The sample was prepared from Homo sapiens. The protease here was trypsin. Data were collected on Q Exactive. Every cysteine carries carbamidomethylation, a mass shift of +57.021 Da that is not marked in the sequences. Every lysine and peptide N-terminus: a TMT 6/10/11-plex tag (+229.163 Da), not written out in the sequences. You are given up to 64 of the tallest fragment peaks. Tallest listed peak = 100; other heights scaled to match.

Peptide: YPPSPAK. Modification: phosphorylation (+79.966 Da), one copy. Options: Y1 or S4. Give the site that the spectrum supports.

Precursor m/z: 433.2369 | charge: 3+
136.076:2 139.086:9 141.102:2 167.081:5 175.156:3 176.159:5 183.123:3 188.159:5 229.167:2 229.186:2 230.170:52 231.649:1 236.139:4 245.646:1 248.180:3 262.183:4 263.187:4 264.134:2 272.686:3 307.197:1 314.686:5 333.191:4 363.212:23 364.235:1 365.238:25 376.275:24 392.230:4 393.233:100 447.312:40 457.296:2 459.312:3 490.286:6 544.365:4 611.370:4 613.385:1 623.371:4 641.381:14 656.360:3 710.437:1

The peptide is YPPS(ph)PAK, with the modification on S4. S4 accounts for b1 at 393.233 and b2 at 490.286, which Y1 cannot do.

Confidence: very strong
Interpreted peaks: 376.275 [y1 +K] | 447.312 [y2 +A] | 544.365 [y3 +P] | 272.686 [y3++] | 393.233 [b1 +Y] | 490.286 [b2 +P] | 613.385 [y4-H3PO4] | 307.197 [y4-H3PO4++] | 710.437 [y5-H3PO4] | 656.360 [b4-H3PO4] | 365.238 [a1] | 136.076 [Imm-Y] | 230.170 [whole tag]